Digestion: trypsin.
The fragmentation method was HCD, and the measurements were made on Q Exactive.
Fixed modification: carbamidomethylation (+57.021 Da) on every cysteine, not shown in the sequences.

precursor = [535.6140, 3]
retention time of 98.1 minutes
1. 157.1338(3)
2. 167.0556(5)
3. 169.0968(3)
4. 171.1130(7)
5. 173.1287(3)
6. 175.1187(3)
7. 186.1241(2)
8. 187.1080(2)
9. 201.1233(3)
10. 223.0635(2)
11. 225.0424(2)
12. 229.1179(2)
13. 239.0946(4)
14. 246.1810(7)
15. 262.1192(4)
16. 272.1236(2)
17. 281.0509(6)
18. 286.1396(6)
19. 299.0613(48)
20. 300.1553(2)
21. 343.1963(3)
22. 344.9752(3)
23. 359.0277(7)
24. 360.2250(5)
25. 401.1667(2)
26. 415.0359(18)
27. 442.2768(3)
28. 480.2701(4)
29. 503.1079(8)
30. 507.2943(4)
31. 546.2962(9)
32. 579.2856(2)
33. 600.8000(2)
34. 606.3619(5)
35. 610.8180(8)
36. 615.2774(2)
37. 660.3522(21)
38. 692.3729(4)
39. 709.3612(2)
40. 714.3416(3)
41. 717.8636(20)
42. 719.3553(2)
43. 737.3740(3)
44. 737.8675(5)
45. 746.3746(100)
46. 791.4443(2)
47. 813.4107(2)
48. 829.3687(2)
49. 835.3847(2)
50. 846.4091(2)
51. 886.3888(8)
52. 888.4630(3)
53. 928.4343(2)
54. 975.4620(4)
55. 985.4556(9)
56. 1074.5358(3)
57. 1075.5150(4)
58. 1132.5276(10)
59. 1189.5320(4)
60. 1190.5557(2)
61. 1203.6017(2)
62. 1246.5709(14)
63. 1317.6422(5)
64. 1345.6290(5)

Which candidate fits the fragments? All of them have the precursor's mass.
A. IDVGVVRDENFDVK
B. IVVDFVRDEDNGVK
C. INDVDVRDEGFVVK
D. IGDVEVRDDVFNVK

D fits best. Looking at matched b and y ions, we get 4 for A, 2 for B, 3 for C and 11 for D.

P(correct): 0.99
Fragment annotation: 246.1810 is y2; 360.2250 is y3; 507.2943 is y4; 606.3619 is y5; 546.2962 is y9(2+); 610.8180 is y10(2+); 660.3522 is y11(2+); 717.8636 is y12(2+); 746.3746 is y13(2+); 171.1130 is b2; 286.1396 is b3; 343.1963 is y3-NH3; 1203.6017 is y10-NH3; 737.3740 is y13-H2O(2+); 737.8675 is y13-NH3(2+); 201.1233 is int(VE-CO); 229.1179 is int(VE); 262.1192 is int(FN); 272.1236 is int(GDV); 401.1667 is int(GDVE)